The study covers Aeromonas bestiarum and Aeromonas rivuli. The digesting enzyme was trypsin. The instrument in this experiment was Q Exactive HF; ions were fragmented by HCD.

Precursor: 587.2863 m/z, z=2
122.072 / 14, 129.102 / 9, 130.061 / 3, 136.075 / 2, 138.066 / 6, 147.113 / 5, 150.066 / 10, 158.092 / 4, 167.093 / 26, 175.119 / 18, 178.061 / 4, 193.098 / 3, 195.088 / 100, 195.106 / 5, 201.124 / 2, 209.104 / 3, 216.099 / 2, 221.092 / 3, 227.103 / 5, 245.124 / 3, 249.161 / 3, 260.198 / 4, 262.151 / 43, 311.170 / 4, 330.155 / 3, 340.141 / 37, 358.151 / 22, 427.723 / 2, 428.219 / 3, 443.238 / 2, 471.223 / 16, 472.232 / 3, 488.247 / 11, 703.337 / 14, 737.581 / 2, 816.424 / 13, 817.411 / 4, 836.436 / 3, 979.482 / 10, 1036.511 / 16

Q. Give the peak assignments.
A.
195.088	b2+
262.151	y2+
340.141	b3-H2O+
167.093	a2+
358.151	b3+
175.119	y1+
1036.511	y9+
471.223	y4-NH3+
703.337	y6+
816.424	y7+
488.247	y4+
979.482	y8+
227.103	int PE
158.092	y1-NH3+
245.124	y2-NH3+
193.098	int GY-CO
221.092	int GY
330.155	a3+
136.075	imm(Y)
216.099	int SQ
201.124	int IS

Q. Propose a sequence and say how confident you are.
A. HGYISQPESR (prob. 99%)